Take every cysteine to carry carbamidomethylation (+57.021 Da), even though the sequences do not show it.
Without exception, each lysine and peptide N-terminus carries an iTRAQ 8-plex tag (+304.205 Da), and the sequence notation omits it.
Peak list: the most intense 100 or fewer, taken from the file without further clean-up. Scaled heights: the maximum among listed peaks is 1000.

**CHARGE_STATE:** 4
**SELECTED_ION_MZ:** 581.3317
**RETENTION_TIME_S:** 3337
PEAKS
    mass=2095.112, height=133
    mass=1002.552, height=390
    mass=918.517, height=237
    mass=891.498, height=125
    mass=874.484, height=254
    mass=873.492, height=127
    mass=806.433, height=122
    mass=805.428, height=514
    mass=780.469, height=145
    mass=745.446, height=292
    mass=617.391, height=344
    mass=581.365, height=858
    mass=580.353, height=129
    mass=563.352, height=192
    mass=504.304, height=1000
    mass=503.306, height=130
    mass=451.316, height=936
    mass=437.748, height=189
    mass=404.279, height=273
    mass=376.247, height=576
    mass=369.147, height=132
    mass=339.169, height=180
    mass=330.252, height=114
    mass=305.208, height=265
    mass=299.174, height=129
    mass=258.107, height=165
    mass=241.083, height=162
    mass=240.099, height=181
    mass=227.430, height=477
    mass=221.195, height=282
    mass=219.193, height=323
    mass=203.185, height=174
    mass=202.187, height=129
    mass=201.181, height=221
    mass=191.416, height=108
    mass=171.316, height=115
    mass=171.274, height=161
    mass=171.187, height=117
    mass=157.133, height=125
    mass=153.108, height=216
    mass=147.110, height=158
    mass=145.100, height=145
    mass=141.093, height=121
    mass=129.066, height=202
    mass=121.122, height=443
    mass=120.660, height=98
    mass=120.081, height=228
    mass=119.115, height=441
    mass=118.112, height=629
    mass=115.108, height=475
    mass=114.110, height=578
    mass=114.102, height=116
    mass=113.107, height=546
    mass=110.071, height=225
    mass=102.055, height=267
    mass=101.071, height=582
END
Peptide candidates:
1. AQLQEQVQALEESLK | almost certain, 99%
Modified residues: only the fixed ones
Elemental formula: C87[13C]14H172N26[15N]2O33
Monoisotopic mass: 2321.3052 Da
Precursor mass error: -3.2 ppm
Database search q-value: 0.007
Residues the ladder does not order: V7-E11, E12-L14
Fragment annotation: immonium Q = 101.071 | immonium E = 102.055 | tag reporter = 113.107 | tag reporter = 114.102 | tag reporter = 114.110 | tag reporter = 115.108 | tag reporter = 118.112 | tag reporter = 119.115 | tag reporter = 121.122 | cleaved tag = 305.208 | b_1 = 376.247 | y_1 = 451.316 | b_2 = 504.304 | b_3 = 617.391 | b_4 = 745.446 | y_4 = 780.469 | b_5 = 874.484 | y_5-H2O = 891.498 | b_6 = 1002.552

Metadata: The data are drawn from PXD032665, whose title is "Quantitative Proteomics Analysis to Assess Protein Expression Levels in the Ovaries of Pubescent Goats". The biological source of the sample is Capra hircus. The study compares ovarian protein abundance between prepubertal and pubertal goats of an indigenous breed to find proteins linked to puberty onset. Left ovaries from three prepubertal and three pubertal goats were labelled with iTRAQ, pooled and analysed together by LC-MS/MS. Sample conditions: strain: Anhui white goat; material: ovary; itraq mix: prepubertal and pubertal ovaries. Peptides were generated by digestion with trypsin. The mass spectrometer used for acquisition was Q Exactive HF.